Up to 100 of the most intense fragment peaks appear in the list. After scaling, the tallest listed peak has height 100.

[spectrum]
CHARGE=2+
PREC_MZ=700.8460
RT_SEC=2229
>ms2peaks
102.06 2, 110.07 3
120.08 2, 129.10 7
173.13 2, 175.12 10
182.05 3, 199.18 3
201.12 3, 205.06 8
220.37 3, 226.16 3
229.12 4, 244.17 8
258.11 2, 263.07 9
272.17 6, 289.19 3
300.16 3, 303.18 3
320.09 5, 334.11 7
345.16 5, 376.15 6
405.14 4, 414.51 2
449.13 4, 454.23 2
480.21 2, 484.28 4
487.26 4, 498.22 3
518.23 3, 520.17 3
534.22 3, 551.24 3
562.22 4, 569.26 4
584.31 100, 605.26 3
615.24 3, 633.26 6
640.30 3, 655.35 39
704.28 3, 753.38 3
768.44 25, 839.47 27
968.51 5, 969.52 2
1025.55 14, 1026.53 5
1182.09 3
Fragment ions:
175.12: y1
303.18: y2
487.26: y4
584.31: y5
655.35: y6
768.44: y7
839.47: y8
968.51: y9
1025.55: y10
229.12: b2
376.15: b3
562.22: b5
633.26: b6
498.22: b5-64
569.26: b6-64
615.24: b6-18
753.38: b8-64
201.12: a2
534.22: a5
605.26: a6
205.06: M(+15.99)G internal
258.11: GEA internal
263.07: DM(+15.99) internal
320.09: DM(+15.99)G internal
334.11: M(+15.99)GE internal
405.14: M(+15.99)GEA internal
449.13: DM(+15.99)GE internal
102.06: imm. E
Putative peptide: LDM(+15.99)GEALAPPSQR - almost certain, 99%
Chemical formula: C58H97N17O21S; Mass error: +0.6 ppm; Share of listed intensity explained: 79%; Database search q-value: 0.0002; Organism: Mus musculus

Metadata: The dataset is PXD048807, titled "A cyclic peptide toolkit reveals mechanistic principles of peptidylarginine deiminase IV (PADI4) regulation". Species of origin: Mus musculus. Experimental condition: strain: E14 mouse embryonic stem cells; material: cell lysate; genotype: stable expression of human PADI4; extract: cyclic peptide pull-down. Protease for the digest: trypsin. Instrument used: Q Exactive. Fragmentation used: HCD.